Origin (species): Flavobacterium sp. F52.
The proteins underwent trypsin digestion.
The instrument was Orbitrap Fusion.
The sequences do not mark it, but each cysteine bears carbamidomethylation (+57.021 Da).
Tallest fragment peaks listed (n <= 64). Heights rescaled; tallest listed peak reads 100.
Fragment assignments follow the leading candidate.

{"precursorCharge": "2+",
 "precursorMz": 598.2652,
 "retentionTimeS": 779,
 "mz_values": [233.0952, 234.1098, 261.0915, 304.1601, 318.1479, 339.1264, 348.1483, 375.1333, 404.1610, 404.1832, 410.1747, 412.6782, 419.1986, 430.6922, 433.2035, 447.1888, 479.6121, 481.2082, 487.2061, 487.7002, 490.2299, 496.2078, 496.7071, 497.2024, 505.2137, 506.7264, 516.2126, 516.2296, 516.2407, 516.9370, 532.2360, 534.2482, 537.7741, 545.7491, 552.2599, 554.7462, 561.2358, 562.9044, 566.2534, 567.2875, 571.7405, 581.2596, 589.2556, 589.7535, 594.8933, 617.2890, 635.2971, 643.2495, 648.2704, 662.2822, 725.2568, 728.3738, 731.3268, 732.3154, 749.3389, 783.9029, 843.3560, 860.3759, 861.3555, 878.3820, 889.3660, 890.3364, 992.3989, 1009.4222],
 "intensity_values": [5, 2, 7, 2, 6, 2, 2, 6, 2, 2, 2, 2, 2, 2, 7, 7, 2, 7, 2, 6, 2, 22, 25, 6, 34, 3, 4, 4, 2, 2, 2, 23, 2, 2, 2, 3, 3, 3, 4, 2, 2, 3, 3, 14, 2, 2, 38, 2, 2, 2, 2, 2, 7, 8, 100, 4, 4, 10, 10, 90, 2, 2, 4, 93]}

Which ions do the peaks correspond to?
int(ME-CO) at 233.0952 | int(ME) at 261.0915 | y2 at 304.1601 | b3 at 318.1479 | int(MEN) at 375.1333 | y7-H2O++ at 430.6922 | y3 at 433.2035 | b4 at 447.1888 | y8-H2O++ at 496.2078 | y8-H2O++ 13C at 496.7071 | y8++ at 505.2137 | y4-H2O at 516.2407 | y4 at 534.2482 | y9-H2O++ at 545.7491 | y9++ at 554.7462 | b5 at 561.2358 | p-H2O++ at 589.2556 | p-NH3++ at 589.7535 | y5-H2O at 617.2890 | y5 at 635.2971 | b6 at 662.2822 | y6-H2O at 731.3268 | y6-NH3 at 732.3154 | y6 at 749.3389 | y7-H2O at 860.3759 | y7-NH3 at 861.3555 | y7 at 878.3820 | y8-NH3 at 992.3989 | y8 at 1009.4222

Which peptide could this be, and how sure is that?
  SVMENTTEER [confident]

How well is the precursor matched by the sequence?
Expected m/z 598.2666; deviation -2.4 ppm.

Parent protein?
Lipoprotein (BB050_03710, A0AAC9D583, Flavobacterium anhuiense), residues 73 to 82 (shared; other genes: 2).

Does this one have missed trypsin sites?
It has none.